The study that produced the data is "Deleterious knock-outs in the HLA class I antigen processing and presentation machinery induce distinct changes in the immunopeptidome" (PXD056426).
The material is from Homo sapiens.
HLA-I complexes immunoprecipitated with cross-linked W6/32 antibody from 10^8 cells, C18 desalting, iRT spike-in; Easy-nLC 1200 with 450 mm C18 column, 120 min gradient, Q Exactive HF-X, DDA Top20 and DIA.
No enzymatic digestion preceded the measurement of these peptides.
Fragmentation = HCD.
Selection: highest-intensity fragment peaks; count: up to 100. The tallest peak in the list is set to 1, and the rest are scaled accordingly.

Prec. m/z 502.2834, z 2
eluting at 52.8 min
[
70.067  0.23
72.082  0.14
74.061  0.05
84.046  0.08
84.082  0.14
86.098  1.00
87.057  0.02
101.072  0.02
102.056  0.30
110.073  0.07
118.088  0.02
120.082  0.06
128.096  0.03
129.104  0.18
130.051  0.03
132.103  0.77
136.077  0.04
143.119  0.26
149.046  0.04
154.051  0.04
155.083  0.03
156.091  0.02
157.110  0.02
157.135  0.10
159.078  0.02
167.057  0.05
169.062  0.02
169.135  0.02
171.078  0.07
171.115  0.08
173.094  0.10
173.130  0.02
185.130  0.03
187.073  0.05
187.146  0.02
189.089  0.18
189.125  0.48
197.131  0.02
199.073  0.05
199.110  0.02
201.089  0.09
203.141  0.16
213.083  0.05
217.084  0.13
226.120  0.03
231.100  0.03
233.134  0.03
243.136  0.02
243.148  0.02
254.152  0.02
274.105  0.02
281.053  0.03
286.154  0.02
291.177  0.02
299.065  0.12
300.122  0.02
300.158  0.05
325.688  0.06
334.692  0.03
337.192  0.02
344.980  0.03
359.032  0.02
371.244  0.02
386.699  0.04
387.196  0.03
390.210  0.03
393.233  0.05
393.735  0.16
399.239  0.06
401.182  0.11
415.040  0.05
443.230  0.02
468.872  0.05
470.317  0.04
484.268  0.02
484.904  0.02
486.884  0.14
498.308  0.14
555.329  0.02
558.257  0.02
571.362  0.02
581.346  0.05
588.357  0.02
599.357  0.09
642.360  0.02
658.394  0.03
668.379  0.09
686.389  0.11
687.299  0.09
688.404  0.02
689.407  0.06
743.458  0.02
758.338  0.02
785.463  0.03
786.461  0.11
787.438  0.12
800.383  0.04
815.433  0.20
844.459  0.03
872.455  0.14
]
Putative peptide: REIVTSEGL, highly likely
Precursor error: +17.6 ppm
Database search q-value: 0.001
Source protein: E3 ubiquitin-protein ligase SHPRH (SHPRH, Q149N8)
Residues: 336-344
Measured neutral mass: 1002.552 Da
Order not fixed by the main ion series: R1-E2
Peak identities: 132.103 = y1; 189.125 = y2; 286.154 = b2; 399.239 = b3; 498.308 = b4; 599.357 = b5; 686.389 = b6; 815.433 = b7; 872.455 = b8; 171.115 = y2-18; 300.158 = y3-18; 387.196 = y4-18; 581.346 = b5-18; 291.177 = b5-18^2+; 668.379 = b6-18; 334.692 = b6-18^2+; 371.244 = a3; 470.317 = a4; 571.362 = a5; 658.394 = a6; 787.438 = a7; 844.459 = a8; 159.078 = internal EG-28; 169.062 = internal EG-18; 171.078 = internal TS-18; 187.073 = internal EG; 189.089 = internal TS; 199.073 = internal SE-18; 217.084 = internal SE; 243.136 = internal EI; 274.105 = internal SEG; 72.082 = immonium V; 74.061 = immonium T; 84.046 = immonium E-18; 86.098 = immonium L/I; 102.056 = immonium E
Probable co-eluting peptide: AENKDEIAL (2+, m/z 501.77): 201.089 = b2; 203.141 = y2; 443.230 = b4; 558.257 = b5; 687.299 = b6; 688.404 = y6; 800.383 = b7